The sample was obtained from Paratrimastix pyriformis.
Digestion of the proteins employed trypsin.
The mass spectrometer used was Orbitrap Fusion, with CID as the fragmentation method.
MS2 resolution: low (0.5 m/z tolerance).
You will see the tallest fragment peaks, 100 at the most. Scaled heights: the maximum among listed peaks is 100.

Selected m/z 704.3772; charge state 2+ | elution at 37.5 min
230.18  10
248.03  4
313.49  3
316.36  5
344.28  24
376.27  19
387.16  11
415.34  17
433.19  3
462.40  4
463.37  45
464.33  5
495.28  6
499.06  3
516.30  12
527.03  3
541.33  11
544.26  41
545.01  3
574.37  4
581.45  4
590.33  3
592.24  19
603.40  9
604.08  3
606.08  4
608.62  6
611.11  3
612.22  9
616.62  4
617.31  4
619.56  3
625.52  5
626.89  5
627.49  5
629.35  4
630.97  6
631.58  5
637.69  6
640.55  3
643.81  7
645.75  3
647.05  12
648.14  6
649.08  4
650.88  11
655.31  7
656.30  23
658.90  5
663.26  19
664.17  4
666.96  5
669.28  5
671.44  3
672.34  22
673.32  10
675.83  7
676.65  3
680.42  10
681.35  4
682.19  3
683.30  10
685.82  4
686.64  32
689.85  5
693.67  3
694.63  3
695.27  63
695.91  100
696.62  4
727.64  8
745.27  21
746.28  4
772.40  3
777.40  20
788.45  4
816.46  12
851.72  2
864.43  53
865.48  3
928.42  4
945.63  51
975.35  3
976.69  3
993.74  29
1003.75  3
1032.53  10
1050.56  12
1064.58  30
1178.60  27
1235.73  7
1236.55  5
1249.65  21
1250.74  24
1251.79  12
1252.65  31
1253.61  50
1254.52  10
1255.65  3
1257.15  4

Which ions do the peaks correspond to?
376.27 -> y1 +K(tmt) | 463.37 -> y2 +S | 592.24 -> y3 +E | 663.26 -> y4 +A | 777.40 -> y5 +N | 864.43 -> y6 +S | 993.74 -> y7 +E | 1064.58 -> y8 +A | 344.28 -> b1 +(tmt)-N | 415.34 -> b2 +A | 544.26 -> b3 +E | 745.27 -> b5 +SN | 816.46 -> b6 +A | 945.63 -> b7 +E | 1032.53 -> b8 +S | 574.37 -> y3-H2O | 928.42 -> b7-NH3 | 316.36 -> a1 | 387.16 -> a2 | 516.30 -> a3 | 695.27 -> p-H2O 2+ | 464.33 -> y2 13C | 664.17 -> y4 13C | 746.28 -> b5 13C | 865.48 -> y6 13C

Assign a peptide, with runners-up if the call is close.
1. (tmt)-NAESNAESK(tmt) [99%]

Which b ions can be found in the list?
b1, b2, b3, b5, b6, b7 and b8.

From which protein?
60S ribosomal protein L17 (PAPYR_9560, A0ABQ8UDM6), residues 103 to 111.

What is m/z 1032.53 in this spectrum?
The identity of the m/z 1032.53 peak is b8: the first 8 residues (NAESNAES), charge 1+.

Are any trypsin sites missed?
Zero.